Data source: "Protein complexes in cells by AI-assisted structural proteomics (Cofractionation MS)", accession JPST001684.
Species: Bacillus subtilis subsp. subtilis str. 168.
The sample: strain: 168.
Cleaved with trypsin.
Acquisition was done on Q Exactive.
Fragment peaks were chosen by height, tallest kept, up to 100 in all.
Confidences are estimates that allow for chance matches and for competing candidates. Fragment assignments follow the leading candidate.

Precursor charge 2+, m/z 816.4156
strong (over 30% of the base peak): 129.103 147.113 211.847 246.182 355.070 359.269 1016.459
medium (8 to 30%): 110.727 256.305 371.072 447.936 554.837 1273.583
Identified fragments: y(1) at 147.113 | y(2) at 246.182 | y(3) at 359.269 | b(9) at 1016.459 | b(11) at 1273.583 | y(1)-H2O at 129.103
Top hit: ERLSEGQTDQELVK
Match confidence: 0.90
Other contenders: none in contention
Modified residues: none
Elemental formula: C67H114N20O27
Precursor mass error: +0.3 ppm
Bond coverage: 4 of 13
Protein: Transcription-repair-coupling factor (mfd, P37474)
Organism: Bacillus subtilis